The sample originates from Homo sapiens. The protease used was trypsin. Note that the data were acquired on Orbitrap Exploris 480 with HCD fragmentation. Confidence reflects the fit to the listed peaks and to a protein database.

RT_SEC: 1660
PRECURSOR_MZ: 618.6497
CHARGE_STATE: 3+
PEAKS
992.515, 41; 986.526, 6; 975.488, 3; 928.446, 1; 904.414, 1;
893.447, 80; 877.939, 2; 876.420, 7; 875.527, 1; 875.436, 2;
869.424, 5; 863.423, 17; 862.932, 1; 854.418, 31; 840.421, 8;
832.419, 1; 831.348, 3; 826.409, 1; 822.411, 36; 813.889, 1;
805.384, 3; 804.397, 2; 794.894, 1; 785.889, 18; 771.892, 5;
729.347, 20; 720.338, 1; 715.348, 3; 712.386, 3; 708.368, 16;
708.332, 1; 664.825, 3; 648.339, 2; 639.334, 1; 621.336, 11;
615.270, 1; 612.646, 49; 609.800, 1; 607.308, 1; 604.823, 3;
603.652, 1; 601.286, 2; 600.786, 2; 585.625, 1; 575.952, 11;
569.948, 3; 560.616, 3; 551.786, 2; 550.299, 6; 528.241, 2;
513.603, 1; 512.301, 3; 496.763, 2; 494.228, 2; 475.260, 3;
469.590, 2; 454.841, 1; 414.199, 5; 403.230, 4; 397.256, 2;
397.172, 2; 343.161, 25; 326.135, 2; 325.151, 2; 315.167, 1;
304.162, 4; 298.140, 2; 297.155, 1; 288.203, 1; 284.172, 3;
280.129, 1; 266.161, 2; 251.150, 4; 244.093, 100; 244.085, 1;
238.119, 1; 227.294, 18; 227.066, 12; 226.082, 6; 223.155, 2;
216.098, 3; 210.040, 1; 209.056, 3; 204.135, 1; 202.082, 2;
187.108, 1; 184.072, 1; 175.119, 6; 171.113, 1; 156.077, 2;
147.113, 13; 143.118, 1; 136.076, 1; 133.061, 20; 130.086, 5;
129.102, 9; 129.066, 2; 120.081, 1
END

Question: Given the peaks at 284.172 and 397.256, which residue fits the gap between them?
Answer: Here the gap is 113.084, a match for leucine or isoleucine (L/I) with its residue mass of 113.084.

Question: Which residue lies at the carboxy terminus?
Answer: K (lysine).

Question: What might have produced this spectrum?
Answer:
  VSEDERDRVLEELHK 99%

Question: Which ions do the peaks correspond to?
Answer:
y1-H2O	129.102
y1-NH3	130.086
y1	147.113
b2	187.108
y2-H2O	266.161
y2	284.172
b3-H2O	298.140
y3	397.256
b8^2	494.228
y8^2	512.301
y12^3	513.603
y14^3	585.625
parent-H2O^3	612.646
b11^2	664.825
y11^2	712.386
b12-H2O^2	720.338
b12^2	729.347
b13^2	785.889
b7	831.348
b14^2	854.418
y14-NH3^2	869.424
y14^2	877.939
Probable second peptide in the scan: DQVANSAFVER, 2+, precursor 618.30. Ions: y1 175.119, b2 244.093, y2 304.162, b3 343.161, y3 403.230, b4 414.199, b5 528.241, y4 550.299, b6 615.270, y5 621.336, y6 708.368, y7 822.411, y8 893.447, y9 992.515